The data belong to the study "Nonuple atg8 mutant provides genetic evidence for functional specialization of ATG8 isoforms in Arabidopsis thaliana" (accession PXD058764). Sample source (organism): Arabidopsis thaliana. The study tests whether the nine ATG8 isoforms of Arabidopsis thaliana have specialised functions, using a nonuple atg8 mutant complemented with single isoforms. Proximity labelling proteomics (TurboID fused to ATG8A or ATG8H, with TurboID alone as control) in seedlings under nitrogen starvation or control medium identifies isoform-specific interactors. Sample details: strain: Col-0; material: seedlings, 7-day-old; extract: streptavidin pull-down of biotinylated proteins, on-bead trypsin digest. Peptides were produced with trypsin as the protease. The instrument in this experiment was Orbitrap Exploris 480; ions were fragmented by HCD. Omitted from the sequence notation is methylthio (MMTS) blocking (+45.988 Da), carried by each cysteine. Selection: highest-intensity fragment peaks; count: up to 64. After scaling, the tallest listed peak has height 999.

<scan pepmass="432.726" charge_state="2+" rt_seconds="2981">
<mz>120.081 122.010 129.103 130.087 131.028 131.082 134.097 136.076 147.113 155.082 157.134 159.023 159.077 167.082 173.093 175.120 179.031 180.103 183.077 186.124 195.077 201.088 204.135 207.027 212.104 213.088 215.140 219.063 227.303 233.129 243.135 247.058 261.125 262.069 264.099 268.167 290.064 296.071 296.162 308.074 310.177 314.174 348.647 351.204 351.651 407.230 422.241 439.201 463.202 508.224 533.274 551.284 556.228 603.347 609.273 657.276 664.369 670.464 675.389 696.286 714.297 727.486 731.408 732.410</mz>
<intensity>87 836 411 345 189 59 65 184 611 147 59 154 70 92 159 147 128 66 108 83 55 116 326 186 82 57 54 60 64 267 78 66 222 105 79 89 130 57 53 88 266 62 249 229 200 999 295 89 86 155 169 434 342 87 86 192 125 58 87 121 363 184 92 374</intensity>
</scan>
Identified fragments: y1+ = 147.113 | y2+ = 204.135 | y3+ = 351.204 | y4+ = 422.241 | y5+ = 551.284 | y6+ = 664.369 | b2+ = 201.088 | b3+ = 314.174 | y1-H2O+ = 129.103 | y1-NH3+ = 130.087 | y2-H2O+ = 186.124 | y5-H2O+ = 533.274 | b2-H2O+ = 183.077 | b3-H2O+ = 296.162 | a2+ = 173.093 | immonium F = 120.081
Proposed peptide: EAIEAFGK, 0.99
Modified residues: none
Elemental formula: C39H61N9O13
Bond coverage: 6 of 7